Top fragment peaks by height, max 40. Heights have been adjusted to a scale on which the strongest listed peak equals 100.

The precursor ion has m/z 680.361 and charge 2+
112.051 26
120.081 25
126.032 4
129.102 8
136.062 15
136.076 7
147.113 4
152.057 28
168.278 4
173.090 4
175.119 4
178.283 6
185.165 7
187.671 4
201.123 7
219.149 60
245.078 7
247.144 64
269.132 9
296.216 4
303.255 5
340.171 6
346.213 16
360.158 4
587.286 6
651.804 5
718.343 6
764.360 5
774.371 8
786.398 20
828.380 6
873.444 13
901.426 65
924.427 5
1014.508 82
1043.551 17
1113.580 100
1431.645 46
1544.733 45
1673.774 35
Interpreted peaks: y1 +K at 147.113 | y7 at 786.398 | y8 +D at 901.426 | y9 +L at 1014.508 | y10 +V at 1113.580 | b2 +FV at 247.144 | b3 +V at 346.213 | y1-H2O at 129.102 | a2 at 219.149 | internal-DE at 245.078 | imm(F) at 120.081
Likeliest peptide: FVVLDEENLGPK, probability 0.90
Molecular formula: C62H98N14O20 | Calculated mass: 1358.7082 Da | Share of listed intensity explained: 57% | Cleavages seen: 5 of 11 | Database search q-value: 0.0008 | Neutral mass: 1358.707 Da | Residues whose order the peaks leave open: F1-V2, E6-P11

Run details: Material from Exaiptasia diaphana was analysed. Urea lysis, FASP trypsin/Lys-C digestion, high pH reversed-phase fractionation, TiO2 phosphopeptide enrichment, nanoLC on C18 with Q Exactive HF (DDA) or Orbitrap Fusion Lumos (DIA). The sample: material: whole anemones; extract: TiO2 phosphopeptide enrichment after high pH fractionation. Peptides were produced with trypsin as the protease. Fragments with a clear isotope pattern were recalculated as singly charged ions.